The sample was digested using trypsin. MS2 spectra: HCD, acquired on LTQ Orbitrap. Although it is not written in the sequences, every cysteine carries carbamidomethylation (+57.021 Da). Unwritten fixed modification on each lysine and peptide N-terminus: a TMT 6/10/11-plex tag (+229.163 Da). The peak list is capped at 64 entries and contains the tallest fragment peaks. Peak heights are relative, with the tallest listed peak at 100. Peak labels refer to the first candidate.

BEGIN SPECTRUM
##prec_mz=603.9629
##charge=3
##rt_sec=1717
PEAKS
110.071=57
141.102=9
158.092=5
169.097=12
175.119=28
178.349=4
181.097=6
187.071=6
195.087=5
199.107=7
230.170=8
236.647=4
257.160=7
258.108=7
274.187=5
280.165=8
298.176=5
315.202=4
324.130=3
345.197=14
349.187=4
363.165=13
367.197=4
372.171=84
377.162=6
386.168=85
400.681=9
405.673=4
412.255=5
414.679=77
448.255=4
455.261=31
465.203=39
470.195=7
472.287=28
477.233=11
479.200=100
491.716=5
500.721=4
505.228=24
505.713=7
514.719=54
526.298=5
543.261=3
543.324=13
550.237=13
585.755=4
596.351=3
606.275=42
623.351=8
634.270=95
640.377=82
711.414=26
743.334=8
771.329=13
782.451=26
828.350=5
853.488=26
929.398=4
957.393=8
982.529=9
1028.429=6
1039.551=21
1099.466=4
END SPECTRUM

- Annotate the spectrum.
  175.119 y1 +R
274.187 y2 +V
472.287 y4 +PT
236.647 y4^2+
543.324 y5 +A
640.377 y6 +P
711.414 y7 +A
782.451 y8 +A
853.488 y9 +A
982.529 y10 +E
1039.551 y11 +G
345.197 b1 +D
505.228 b2 +C
634.270 b3 +E
771.329 b4 +H
386.168 b4^2+
828.350 b5 +G
414.679 b5^2+
957.393 b6 +E
479.200 b6^2+
1028.429 b7 +A
514.719 b7^2+
1099.466 b8 +A
550.237 b8^2+
585.755 b9^2+ +A
158.092 y1-NH3
257.160 y2-NH3
455.261 y4-NH3
526.298 y5-NH3
623.351 y6-NH3
377.162 b4-H2O^2+
405.673 b5-H2O^2+
470.195 b6-H2O^2+
505.713 b7-H2O^2+
477.233 a2
606.275 a3
743.334 a4
929.398 a6
141.102 int(AP-CO)
169.097 int(AP)
181.097 int(PT-H2O)
187.071 int(GE)
195.087 int(HG)
199.107 int(PT)
258.108 int(GEA)
280.165 int(PTV-H2O)
298.176 int(PTV)
324.130 int(EHG)
367.197 int(PAPT)
110.071 imm. H
230.170 whole tag

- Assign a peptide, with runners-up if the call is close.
  DCEHGEAAAPAPTVR
Certainty: very high, 99%

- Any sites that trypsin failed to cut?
  Zero.

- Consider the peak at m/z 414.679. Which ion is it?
  Peak at m/z 414.679, assigned b5^2+: the first 5 residues (DCEHG), charge 2+.